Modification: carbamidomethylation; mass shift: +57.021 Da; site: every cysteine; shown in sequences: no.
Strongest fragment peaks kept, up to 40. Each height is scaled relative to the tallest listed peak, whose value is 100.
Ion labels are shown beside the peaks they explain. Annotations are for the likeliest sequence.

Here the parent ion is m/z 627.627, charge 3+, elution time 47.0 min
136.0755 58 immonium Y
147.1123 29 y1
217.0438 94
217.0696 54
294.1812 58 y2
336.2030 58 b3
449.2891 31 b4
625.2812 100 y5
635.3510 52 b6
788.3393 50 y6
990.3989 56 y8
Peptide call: VVHLADQQSDYSEDFK
Certainty: 0.99
Close rivals: none
Modified residues: none
Formula: C82H121N21O30
Monoisotopic mass: 1879.8588 Da
Bonds covered: 8 of 15
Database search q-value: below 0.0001
Organism: Streptococcus mutans

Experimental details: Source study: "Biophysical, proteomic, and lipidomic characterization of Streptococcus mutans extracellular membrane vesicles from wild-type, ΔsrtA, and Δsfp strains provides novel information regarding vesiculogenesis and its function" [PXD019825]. This one is from Streptococcus mutans serotype C. Sample details: material: cytoplasmic membrane; medium: Terleckyj defined medium; genotype: sfp deletion. For digestion, trypsin was used. Instrument of acquisition: Q Exactive HF.